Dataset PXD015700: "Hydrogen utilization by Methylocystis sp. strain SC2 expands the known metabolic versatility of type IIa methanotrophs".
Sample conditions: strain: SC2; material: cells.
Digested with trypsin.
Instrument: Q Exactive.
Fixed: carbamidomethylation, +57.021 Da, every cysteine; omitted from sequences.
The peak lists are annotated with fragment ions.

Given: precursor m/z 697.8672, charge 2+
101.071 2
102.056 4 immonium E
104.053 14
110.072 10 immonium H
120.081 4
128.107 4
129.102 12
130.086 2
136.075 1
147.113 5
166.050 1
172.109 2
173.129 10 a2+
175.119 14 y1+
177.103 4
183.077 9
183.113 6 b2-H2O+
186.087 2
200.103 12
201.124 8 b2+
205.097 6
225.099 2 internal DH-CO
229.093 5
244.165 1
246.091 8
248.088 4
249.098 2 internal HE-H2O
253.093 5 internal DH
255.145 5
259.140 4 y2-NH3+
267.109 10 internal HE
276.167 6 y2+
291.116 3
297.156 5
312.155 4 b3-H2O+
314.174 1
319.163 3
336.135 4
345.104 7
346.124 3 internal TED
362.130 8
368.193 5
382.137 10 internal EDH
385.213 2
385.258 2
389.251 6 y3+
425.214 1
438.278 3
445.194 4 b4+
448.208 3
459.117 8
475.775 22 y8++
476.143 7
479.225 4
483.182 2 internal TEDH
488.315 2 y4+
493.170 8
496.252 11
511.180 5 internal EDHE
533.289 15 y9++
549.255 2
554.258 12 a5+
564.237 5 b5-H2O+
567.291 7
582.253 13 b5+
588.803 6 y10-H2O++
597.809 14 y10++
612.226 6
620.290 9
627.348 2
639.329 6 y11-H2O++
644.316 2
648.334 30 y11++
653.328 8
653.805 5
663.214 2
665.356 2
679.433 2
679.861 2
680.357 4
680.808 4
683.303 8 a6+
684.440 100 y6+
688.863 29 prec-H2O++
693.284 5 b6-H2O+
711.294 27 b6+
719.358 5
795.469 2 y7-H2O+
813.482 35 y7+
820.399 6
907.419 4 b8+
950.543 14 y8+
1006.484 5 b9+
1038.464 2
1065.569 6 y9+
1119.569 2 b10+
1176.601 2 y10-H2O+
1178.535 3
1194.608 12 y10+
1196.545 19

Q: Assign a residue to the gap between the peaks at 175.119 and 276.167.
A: The residue mass of threonine (T) is 101.048, which matches the gap of 101.048.

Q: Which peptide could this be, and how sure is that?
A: VTEDHEPVVITR
Confidence: secure, 99%